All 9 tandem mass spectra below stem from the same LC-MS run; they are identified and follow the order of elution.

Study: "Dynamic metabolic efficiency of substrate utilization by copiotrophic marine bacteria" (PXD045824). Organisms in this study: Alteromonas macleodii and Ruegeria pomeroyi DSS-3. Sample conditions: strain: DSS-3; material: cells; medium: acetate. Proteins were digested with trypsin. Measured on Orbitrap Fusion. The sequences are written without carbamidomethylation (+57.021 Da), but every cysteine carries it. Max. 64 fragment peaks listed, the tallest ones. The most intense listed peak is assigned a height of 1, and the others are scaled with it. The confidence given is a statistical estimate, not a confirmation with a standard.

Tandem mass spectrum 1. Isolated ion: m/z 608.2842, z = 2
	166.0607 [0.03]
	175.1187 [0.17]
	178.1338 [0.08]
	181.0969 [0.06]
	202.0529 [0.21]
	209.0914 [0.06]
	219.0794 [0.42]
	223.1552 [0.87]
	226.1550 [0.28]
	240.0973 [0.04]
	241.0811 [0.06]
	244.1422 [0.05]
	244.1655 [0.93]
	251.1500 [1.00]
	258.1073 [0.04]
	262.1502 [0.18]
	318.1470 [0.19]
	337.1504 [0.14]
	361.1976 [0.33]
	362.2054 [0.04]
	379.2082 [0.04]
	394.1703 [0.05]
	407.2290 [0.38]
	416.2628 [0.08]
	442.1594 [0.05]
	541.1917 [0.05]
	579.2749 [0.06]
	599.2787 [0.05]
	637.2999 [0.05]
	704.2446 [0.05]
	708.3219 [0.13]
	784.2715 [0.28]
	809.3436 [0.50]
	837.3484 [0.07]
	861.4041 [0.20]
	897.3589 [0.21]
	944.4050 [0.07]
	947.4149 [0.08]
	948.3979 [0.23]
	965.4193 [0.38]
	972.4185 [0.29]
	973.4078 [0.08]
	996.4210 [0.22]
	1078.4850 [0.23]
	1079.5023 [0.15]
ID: HLQEEGDYPK - firm
Calculated monoisotopic mass: 1214.5568 Da | Precursor error: -2.4 ppm | Explained intensity: 66% | Bonds covered: 7 of 9 | Precursor neutral mass: 1214.554 Da | Order taken from the database: G6-D7, P9-K10
Identified fragments: y2 +PK (244.17), y3 +Y (407.23), y5 +GD (579.27), y6 +E (708.32), y7 +E (837.35), y8 +Q (965.42), y9 +L (1078.49), b2 +HL (251.15), b3 +Q (379.21), b5 +EE (637.30), b7 +GD (809.34), b8 +Y (972.42), y2-H2O (226.16), y8-H2O (947.41), y8-NH3 (948.40), b3-H2O (361.20), a2 (223.16), a8 (944.41), precursor-H2O 2+ (599.28), int(QE-H2O) (240.10), int(QE) (258.11)

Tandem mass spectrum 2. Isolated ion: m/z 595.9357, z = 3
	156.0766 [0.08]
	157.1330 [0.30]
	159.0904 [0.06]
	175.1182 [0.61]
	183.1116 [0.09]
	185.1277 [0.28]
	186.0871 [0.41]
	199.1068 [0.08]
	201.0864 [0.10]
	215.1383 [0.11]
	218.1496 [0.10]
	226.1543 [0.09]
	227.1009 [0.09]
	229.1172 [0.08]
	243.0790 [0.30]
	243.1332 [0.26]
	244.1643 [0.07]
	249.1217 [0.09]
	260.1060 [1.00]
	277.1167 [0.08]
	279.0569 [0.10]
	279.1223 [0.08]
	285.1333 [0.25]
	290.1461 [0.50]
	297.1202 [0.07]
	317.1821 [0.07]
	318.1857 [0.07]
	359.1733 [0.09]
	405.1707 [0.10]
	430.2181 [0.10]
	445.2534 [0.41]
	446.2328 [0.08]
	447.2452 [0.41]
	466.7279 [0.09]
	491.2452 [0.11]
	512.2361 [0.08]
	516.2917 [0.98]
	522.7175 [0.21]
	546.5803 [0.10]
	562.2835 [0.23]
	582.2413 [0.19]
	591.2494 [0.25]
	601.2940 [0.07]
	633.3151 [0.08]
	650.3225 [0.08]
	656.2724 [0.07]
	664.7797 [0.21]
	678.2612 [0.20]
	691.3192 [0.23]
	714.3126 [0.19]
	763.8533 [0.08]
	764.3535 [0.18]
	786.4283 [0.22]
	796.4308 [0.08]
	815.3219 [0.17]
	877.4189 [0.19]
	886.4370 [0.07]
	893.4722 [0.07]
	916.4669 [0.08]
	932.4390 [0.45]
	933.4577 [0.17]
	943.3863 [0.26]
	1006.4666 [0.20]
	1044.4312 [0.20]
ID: MQVVFHTGAHGTDDDR - firm
Calculated monoisotopic mass: 1784.7900 Da | Precursor error: -2.7 ppm | Explained intensity: 39% | Bonds covered: 11 of 15 | Precursor neutral mass: 1784.785 Da | Order taken from the database: M1-Q2, G8-A9, G11-D13
Identified fragments: y1 +R (175.12), y2 +D (290.15), y3 +D (405.17), y6 +GTD (678.26), y7 +H (815.32), y9 +GA (943.39), y10 +T (1044.43), y10 2+ (522.72), y11 2+ +H (591.25), y12 2+ +F (664.78), y13 2+ +V (714.31), y14 2+ +V (763.85), b2 +MQ (260.11), b3 +V (359.17), b13 2+ (691.32), y11-H2O 2+ (582.24), y12-NH3 2+ (656.27), b2-NH3 (243.08)

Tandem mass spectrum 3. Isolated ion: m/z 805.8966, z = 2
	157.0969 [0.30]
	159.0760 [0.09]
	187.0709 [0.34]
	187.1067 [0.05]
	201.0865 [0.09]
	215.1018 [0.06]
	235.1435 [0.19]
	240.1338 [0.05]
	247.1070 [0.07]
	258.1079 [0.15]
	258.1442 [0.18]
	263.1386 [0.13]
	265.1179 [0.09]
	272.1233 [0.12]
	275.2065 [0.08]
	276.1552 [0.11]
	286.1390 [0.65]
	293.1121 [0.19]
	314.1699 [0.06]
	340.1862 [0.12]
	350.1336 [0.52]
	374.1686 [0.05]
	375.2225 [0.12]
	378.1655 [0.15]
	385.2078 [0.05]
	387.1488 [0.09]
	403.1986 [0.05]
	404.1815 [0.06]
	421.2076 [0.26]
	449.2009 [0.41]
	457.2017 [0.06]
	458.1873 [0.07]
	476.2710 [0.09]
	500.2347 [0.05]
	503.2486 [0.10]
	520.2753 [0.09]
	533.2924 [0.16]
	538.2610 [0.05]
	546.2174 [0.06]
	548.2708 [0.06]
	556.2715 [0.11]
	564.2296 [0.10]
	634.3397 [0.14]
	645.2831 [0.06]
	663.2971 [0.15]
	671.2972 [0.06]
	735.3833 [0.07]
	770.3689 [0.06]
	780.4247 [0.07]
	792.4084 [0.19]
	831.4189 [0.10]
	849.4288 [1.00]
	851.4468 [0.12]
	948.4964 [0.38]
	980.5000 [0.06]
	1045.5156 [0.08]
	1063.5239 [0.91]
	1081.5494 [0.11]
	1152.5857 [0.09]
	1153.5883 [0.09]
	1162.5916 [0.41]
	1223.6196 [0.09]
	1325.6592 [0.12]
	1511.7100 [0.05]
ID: VGEYVDVGGTTGTVEK - firm
Calculated monoisotopic mass: 1609.7835 Da | Precursor error: -3.0 ppm | Explained intensity: 75% | Bonds covered: 14 of 15 | Precursor neutral mass: 1609.779 Da | Order taken from the database: E15-K16
Identified fragments: y2 +EK (276.16), y3 +V (375.22), y4 +T (476.27), y5 +G (533.29), y6 +T (634.34), y7 +T (735.38), y8 +G (792.41), y9 +G (849.43), y10 +V (948.50), y11 +D (1063.52), y12 +V (1162.59), y13 +Y (1325.66), y15 +GE (1511.71), b2 +VG (157.10), b3 +E (286.14), b4 +Y (449.20), b5 +V (548.27), b6 +D (663.30), y9-H2O (831.42), y11-H2O (1045.52), b6-H2O (645.28), a3 (258.14), a4 (421.21), a5 (520.28), int(GT) (159.08), int(VD-CO) (187.11), int(VD) (215.10), int(YV-CO) (235.14), int(YV) (263.14), int(EY-CO) (265.12), int(DVG) (272.12), int(EY) (293.11), int(VDV) (314.17), int(GEY) (350.13), int(YVD) (378.17)
Probable co-eluting peptide: DAAEAATEAGFSVDKK/2 at m/z 805.39, with b2 (187.07), b3 (258.11), y2 (275.21), b4 (387.15), b5 (458.19), y7 (780.42), y9 (980.50), y10 (1081.55), y11 (1152.59), y12 (1223.62)

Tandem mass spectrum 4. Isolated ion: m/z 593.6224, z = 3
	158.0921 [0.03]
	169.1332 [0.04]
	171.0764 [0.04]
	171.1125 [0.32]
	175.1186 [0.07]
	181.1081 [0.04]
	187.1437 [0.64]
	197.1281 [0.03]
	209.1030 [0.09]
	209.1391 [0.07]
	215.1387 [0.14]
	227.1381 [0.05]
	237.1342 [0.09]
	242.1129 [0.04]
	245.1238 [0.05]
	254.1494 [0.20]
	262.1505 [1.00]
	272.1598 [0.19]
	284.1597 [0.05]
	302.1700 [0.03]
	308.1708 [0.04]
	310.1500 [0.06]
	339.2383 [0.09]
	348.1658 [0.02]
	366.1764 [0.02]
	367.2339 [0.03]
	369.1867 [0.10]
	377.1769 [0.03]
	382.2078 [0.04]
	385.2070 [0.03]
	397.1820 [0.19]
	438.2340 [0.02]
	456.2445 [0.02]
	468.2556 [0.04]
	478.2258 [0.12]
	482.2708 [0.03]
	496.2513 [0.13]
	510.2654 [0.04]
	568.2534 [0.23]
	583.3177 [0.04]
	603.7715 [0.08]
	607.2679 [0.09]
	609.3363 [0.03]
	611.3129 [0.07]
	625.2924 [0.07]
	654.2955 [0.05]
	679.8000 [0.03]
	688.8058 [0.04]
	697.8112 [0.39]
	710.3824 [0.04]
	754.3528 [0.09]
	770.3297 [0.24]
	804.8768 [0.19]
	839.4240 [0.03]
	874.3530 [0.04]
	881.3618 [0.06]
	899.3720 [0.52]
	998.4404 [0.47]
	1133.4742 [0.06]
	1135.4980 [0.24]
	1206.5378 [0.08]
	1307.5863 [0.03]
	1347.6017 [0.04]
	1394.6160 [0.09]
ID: GITISTAHVEYETDSR - firm
Calculated monoisotopic mass: 1777.8483 Da | Precursor error: -1.6 ppm | Explained intensity: 85% | Bonds covered: 14 of 15 | Precursor neutral mass: 1777.845 Da | Order taken from the database: G1-I2
Identified fragments: y1 +R (175.12), y2 +S (262.15), y3 +D (377.18), y4 +T (478.23), y5 +E (607.27), y6 +Y (770.33), y7 +E (899.37), y8 +V (998.44), y9 +H (1135.50), y9 2+ (568.25), y10 +A (1206.54), y10 2+ (603.77), y11 +T (1307.59), y11 2+ (654.30), y12 +S (1394.62), y12 2+ (697.81), y13 2+ +I (754.35), y14 2+ +T (804.88), b2 +GI (171.11), b3 +T (272.16), y1-NH3 (158.09), y2-NH3 (245.12), y7-H2O (881.36), y12-H2O 2+ (688.81), b3-H2O (254.15), b4-H2O (367.23), b8-H2O 2+ (382.21), int(AH-CO) (181.11), int(IT-CO) (187.14), int(IT-H2O) (197.13), int(AH) (209.10), int(HV-CO) (209.14), int(IT) (215.14), int(HV) (237.13), int(TIS-H2O) (284.16), int(TIS) (302.17), int(AHV) (308.17), int(TAH) (310.15), int(HVE-H2O) (348.17), int(HVE) (366.18), int(STAH) (397.18)

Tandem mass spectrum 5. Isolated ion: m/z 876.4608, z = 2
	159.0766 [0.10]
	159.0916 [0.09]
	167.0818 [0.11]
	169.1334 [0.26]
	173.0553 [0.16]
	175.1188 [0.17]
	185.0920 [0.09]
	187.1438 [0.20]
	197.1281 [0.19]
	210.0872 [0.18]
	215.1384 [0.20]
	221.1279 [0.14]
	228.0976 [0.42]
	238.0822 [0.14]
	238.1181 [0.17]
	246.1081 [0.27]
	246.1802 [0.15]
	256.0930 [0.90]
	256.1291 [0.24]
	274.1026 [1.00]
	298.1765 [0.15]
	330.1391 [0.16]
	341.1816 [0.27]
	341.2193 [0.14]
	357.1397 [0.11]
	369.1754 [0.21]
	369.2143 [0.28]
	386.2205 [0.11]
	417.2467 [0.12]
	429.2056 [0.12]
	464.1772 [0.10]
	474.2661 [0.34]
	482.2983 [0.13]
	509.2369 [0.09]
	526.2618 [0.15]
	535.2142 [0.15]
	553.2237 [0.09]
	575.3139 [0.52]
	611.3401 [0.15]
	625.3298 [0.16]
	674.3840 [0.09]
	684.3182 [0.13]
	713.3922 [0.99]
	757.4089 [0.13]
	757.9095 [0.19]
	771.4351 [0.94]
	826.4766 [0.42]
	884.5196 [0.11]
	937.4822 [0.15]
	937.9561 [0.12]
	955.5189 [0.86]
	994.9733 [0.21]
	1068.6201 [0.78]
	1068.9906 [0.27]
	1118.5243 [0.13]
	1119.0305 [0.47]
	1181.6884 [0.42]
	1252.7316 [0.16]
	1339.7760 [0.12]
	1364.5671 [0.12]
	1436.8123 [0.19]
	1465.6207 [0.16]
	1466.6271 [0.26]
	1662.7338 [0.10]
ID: EGEPSALIELPAAAVER - firm
Calculated monoisotopic mass: 1750.9101 Da | Precursor error: -1.8 ppm | Explained intensity: 30% | Bonds covered: 9 of 16 | Precursor neutral mass: 1750.907 Da | Order taken from the database: E1-E3, P4-S5, P11-A13, A14-E16
Identified fragments: y1 +R (175.12), y4 +AVE (474.27), y7 +PAA (713.39), y8 +L (826.48), y9 +E (955.52), y11 +LI (1181.69), y12 +A (1252.73), y14 +PS (1436.81), b7 (684.32), b6-H2O (553.22), a2 (159.08), int(PSA-H2O) (238.12), int(PSA) (256.13), int(PSAL) (369.21), int(PSALI) (482.30), int(PSALIE) (611.34)

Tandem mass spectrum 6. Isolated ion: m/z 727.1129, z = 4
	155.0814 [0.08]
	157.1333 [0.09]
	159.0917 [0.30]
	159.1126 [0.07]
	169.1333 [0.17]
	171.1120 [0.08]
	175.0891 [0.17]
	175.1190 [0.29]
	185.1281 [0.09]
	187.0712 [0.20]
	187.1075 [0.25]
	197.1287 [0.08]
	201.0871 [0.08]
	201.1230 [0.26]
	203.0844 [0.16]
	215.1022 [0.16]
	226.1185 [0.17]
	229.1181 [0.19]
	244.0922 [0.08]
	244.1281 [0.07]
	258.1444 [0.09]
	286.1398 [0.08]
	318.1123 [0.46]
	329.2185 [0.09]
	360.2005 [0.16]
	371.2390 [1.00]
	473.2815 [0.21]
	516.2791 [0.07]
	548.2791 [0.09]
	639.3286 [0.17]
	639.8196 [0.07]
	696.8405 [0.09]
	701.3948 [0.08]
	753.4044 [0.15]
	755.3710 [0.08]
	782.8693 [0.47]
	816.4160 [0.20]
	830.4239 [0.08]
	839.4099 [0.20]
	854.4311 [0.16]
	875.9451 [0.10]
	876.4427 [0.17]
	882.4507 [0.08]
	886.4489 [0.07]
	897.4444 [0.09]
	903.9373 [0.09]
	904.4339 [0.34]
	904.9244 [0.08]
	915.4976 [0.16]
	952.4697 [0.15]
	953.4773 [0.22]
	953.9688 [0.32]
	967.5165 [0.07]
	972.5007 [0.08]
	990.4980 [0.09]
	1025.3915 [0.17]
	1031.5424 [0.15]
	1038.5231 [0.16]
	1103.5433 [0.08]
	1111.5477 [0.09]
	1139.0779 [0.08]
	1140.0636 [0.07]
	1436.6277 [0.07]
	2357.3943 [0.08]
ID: VSGLSWAEGLVEIGDDACHIRPGDPVR - good
Calculated monoisotopic mass: 2904.4188 Da | Precursor error: +1.3 ppm | Explained intensity: 37% | Bonds covered: 11 of 26 | Precursor neutral mass: 2904.422 Da | Order taken from the database: V1-S2, L4-E8, G9-L10, G14-D15, A17-D24, P25-V26
Identified fragments: y1 +R (175.12), y3 +PV (371.24), y11 2+ (639.33), y12 2+ +D (696.84), y14 2+ +GD (782.87), y15 2+ +I (839.41), y16 2+ +E (903.94), y17 2+ +V (953.48), y19 2+ +GL (1038.52), b2 +VS (187.11), b3 +G (244.13), b3-H2O (226.12), a2 (159.11), int(SGL) (258.14), int(IGD) (286.14), immonium W (159.09)

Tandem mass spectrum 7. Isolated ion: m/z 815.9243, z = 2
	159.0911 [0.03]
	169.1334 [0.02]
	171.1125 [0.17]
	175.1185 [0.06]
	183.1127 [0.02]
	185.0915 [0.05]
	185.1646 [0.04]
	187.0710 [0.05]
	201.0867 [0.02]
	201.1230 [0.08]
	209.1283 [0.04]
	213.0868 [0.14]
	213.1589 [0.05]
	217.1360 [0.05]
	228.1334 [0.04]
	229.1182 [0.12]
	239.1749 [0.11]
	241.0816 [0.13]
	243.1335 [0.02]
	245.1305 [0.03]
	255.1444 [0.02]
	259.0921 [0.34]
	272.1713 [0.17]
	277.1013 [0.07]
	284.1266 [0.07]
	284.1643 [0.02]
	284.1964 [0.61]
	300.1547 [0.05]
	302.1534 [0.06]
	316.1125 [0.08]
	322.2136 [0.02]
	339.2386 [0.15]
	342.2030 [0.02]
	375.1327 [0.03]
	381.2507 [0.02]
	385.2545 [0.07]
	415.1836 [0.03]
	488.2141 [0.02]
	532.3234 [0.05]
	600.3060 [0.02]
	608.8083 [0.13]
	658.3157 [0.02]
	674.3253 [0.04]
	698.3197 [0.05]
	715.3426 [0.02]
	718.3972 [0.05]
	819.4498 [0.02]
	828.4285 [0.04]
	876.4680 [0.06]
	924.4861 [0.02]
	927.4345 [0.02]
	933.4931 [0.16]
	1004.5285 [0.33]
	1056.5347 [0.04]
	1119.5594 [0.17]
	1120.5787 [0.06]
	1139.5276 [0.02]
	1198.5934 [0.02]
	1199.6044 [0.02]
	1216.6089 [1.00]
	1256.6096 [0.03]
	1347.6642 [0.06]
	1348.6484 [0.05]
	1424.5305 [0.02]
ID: IGLMPDAGGTWFLPR - firm
Calculated monoisotopic mass: 1629.8337 Da | Precursor error: +0.2 ppm | Explained intensity: 63% | Bonds covered: 13 of 14 | Precursor neutral mass: 1629.834 Da | Order taken from the database: I1-G2
Identified fragments: y1 +R (175.12), y2 +P (272.17), y3 +L (385.25), y4 +F (532.32), y5 +W (718.40), y6 +T (819.45), y7 +G (876.47), y8 +G (933.49), y9 +A (1004.53), y10 +D (1119.56), y11 +P (1216.61), y11 2+ (608.81), y12 2+ +M (674.33), b2 +IG (171.11), b3 +L (284.20), y2-NH3 (255.14), y11-H2O (1198.59), int(PD-CO) (185.09), int(DA) (187.07), int(PD) (213.09), int(LM-CO) (217.14), int(LM) (245.13), int(GLM) (302.15), immonium W (159.09), y11-H2O M+1 (1199.60)
Probable co-eluting peptide: GLGLNMELLDAEVEE/2 at m/z 816.39, with b3 (228.13), y2 (277.10), b7 (715.34), b8 (828.43), b10 (1056.53), b12 (1256.61)

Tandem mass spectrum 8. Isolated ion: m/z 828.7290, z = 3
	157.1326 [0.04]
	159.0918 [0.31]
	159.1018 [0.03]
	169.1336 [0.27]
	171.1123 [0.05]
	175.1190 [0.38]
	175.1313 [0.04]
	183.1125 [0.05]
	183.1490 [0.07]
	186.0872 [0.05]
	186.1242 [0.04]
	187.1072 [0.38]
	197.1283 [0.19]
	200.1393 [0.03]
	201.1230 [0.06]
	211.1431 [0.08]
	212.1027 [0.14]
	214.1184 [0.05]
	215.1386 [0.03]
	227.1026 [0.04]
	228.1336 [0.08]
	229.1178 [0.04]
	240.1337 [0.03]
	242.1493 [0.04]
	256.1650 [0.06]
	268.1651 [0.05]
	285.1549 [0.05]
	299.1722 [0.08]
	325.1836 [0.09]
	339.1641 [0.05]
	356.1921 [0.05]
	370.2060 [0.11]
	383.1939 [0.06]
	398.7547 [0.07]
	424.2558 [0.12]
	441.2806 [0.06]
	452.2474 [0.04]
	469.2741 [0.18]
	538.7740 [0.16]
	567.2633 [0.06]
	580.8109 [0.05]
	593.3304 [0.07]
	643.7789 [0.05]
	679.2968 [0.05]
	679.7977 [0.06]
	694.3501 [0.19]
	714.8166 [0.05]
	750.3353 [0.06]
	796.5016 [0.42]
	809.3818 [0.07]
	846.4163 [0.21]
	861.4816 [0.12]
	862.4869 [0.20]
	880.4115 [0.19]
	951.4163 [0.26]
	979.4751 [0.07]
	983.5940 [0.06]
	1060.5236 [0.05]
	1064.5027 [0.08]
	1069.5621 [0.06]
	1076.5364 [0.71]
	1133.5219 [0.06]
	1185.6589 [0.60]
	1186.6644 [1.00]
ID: YPTMTLEDICALPVADYLQDR - good
Calculated monoisotopic mass: 2483.1712 Da | Precursor error: -2.4 ppm | Explained intensity: 27% | Bonds covered: 8 of 20 | Precursor neutral mass: 2483.165 Da | Order taken from the database: Y1-D8, C10-L12, Y17-D20
Identified fragments: y1 +R (175.12), y5 (694.35), y6 +D (809.38), y7 +A (880.41), y8 +V (979.48), y9 +P (1076.54), y9 2+ (538.77), b8 (951.42), b9 +I (1064.50), y5-NH3 2+ (339.16), int(PVA) (268.17), int(PVAD) (383.19)
Probable co-eluting peptide: AALNVPNLPITDIFR/2 at m/z 827.47, with b3 (256.17), b4 (370.21), b5 (469.27), y7 (861.48), y10 (1185.66)

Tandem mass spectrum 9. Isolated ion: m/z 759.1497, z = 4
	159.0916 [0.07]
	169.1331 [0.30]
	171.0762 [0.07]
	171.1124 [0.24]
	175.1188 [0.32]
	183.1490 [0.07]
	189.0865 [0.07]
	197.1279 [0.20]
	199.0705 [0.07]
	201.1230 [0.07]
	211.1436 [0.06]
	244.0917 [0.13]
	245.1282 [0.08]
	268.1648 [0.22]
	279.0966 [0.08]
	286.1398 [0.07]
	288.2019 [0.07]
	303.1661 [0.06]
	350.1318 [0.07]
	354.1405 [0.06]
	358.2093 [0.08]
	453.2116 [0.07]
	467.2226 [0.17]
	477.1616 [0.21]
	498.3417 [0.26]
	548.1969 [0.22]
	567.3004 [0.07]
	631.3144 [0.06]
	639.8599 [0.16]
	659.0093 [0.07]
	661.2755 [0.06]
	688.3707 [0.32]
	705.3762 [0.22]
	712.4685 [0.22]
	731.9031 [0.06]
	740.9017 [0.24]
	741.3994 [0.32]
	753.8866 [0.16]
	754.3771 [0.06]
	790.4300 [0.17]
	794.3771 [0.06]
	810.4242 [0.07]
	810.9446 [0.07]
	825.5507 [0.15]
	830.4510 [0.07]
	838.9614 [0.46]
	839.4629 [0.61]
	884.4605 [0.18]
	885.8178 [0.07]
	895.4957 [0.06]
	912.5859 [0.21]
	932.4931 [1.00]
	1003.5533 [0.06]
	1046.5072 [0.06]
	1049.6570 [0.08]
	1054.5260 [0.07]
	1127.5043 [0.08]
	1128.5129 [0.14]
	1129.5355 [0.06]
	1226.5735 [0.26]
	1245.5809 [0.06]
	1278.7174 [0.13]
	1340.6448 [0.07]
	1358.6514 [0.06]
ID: ESYDAILTHDVIPVAMGGDHSITLPILR - good
Calculated monoisotopic mass: 3032.5641 Da | Precursor error: +1.8 ppm | Explained intensity: 55% | Bonds covered: 13 of 27 | Precursor neutral mass: 3032.570 Da | Order taken from the database: E1-V11, G17-D19, T23-L24, P25-I26
Identified fragments: y1 +R (175.12), y2 +L (288.20), y4 +PI (498.34), y6 +TL (712.47), y7 +I (825.55), y8 +S (912.59), y9 +H (1049.66), y12 +GGD (1278.72), y12 2+ (639.86), y13 2+ +M (705.38), y14 2+ +A (740.90), y15 2+ +V (790.43), y16 2+ +P (838.96), y17 2+ +I (895.50), y14-H2O 2+ (731.90), y16-NH3 2+ (830.45), b2-H2O (199.07), b4-H2O (477.16), b5-H2O (548.20), b6-H2O (661.28), b10-H2O (1127.50), b11-H2O (1226.57), a2 (189.09), int(PVA) (268.16), int(YDA) (350.13), int(THD) (354.14), int(THDV) (453.21), int(LTHD) (467.22), y14 2+ M+1 (741.40), y16 2+ M+1 (839.46)